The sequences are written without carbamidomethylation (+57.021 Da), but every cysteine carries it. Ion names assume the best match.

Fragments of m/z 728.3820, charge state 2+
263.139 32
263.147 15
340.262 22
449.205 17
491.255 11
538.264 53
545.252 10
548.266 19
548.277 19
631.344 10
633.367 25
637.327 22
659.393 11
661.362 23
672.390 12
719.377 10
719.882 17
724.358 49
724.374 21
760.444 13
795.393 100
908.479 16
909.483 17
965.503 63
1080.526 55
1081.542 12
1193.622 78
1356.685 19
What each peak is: b2 at 263.139, internal YLDG at 449.205, b4 at 491.255, y4 at 538.264, b5 at 548.277, y5 at 637.327, b6 at 661.362, precursor-H2O++ at 719.377, precursor-H2O++ 13C at 719.882, y6 at 724.358, y7 at 795.393, y8 at 908.479, y8 13C at 909.483, y9 at 965.503, y10 at 1080.526, b10 at 1081.542, y11 at 1193.622, y12 at 1356.685
Proposed peptide: VYLDGLASVYEAR
Match confidence: 99%
Lower-ranked matches: none
Chemical formula: C66H102N16O21 | Matched intensity: 79% | Bonds covered: 10 of 12 | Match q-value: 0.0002 | Neutral mass: 1454.749 Da | Order not fixed by the main ion series: E11-R13

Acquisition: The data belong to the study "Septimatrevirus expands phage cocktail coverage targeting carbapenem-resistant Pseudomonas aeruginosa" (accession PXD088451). Proteins extracted in SDT buffer at 95°C, FASP digestion with trypsin, peptides extracted with formic acid/acetonitrile into PEG-preloaded vials; nanoLC (RSLC, 2-column, 108 min) DDA on timsTOF HT. Proteolysis: trypsin. Spectra were acquired on timsTOF HT.